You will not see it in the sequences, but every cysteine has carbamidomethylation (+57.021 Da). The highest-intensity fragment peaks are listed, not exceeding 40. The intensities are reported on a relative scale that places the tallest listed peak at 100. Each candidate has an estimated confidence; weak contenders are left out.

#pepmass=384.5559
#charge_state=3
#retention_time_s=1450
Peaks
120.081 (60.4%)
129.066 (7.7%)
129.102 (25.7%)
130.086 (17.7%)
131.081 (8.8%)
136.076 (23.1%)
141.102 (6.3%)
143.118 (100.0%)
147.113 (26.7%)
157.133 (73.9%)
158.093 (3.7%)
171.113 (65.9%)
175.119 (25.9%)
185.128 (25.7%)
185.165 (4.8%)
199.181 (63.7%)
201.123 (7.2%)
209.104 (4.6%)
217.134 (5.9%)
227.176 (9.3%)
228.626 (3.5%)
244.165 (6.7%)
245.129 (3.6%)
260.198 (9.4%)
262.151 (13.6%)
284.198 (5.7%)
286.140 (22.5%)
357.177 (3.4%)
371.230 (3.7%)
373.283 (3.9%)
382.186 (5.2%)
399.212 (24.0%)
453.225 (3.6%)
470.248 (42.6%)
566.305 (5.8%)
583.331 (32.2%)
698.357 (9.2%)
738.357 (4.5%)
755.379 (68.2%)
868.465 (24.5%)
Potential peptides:
  VAIIGDIAHSR, probability 0.99
PTMs: none
Calculated monoisotopic mass: 1150.6459 Da
Precursor mass error: +0.0 ppm
Matched intensity: 74%
Order taken from the database: V1-A2
Peak annotations:
y1	175.119
y2	262.151
y3	399.212
y4	470.248
y5	583.331
y6	698.357
y7	755.379
y8	868.465
b2	171.113
b3	284.198
y1-NH3	158.093
y3-NH3	382.186
y4-NH3	453.225
y5-NH3	566.305
y7-NH3	738.357
a2	143.118
int(AI-CO)	157.133
int(AI)	185.128
int(II-CO)	199.181
int(AH)	209.104
int(II)	227.176
int(IGD)	286.140
int(GDIA)	357.177

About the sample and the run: Enzyme used for proteolysis: trypsin. Spectra were acquired by HCD fragmentation; the instrument was Q Exactive HF.